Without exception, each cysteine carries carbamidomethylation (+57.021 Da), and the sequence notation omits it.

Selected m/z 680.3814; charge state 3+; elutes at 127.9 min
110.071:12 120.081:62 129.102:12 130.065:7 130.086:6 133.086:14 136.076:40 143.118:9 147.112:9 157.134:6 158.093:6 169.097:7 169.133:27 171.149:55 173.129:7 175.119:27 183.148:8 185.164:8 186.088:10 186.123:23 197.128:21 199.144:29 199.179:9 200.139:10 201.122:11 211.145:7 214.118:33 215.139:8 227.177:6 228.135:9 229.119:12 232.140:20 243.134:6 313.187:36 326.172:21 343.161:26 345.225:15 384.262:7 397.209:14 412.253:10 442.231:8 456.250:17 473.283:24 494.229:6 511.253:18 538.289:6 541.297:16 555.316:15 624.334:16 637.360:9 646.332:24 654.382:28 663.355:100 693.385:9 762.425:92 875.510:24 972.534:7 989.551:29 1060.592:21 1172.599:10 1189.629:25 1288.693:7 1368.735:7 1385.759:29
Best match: VVNVELPVEANLVW(kyn)QLGR (fairly high, 90%)
Modified residues: oxidation to kynurenine on W14
Formula: C92H151N25O27
Calculated mass: 2038.1211 Da
Precursor error: +0.6 ppm
Matched intensity: 79%
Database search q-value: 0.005
Taxon: Mus musculus
Observed mass: 2038.122 Da
Stretches of unproven order: none
Peak labels:
| m/z | ion |
|---|---|
| 158.093 | y1-17 |
| 169.133 | PV-28 internal |
| 171.149 | a2 |
| 175.119 | y1 |
| 183.148 | LP-28 internal |
| 186.088 | AN internal |
| 186.123 | VN-28 internal |
| 197.128 | PV internal |
| 199.144 | b2 |
| 200.139 | NL-28 internal |
| 201.122 | VE-28 internal |
| 211.145 | LP internal |
| 214.118 | VN internal |
| 215.139 | EL-28 internal |
| 228.135 | NL internal |
| 229.119 | VE internal |
| 232.140 | y2 |
| 243.134 | EL internal |
| 313.187 | b3 |
| 326.172 | PVE internal |
| 343.161 | NVE internal |
| 345.225 | y3 |
| 384.262 | a4 |
| 397.209 | PVEA internal |
| 412.253 | b4 |
| 442.231 | VNVE internal |
| 473.283 | y4 |
| 511.253 | PVEAN internal |
| 541.297 | b5 |
| 624.334 | PVEANL internal |
| 637.360 | b6-17 |
| 646.332 | y5-17 |
| 654.382 | b6 |
| 663.355 | y5 |
| 693.385 | y12^2 |
| 762.425 | y6 |
| 875.510 | y7 |
| 972.534 | y8-17 |
| 989.551 | y8 |
| 1060.592 | y9 |
| 1172.599 | y10-17 |
| 1189.629 | y10 |
| 1288.693 | y11 |
| 1368.735 | y12-17 |
| 1385.759 | y12 |

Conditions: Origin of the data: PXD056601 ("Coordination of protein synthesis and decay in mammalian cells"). Sample source (organism): Mus musculus. The study asks how changes in global protein synthesis rates alter protein degradation and dilution rates in mammalian cells. It combines live-cell imaging and modelling with label-free proteomics of mouse fibroblasts (NIH/3T3) and mouse embryonic stem cells (CGR8) treated with cycloheximide or DMSO vehicle. The digestion used trypsin. The mass spectrometer used was Orbitrap Exploris 480, with HCD as the fragmentation method.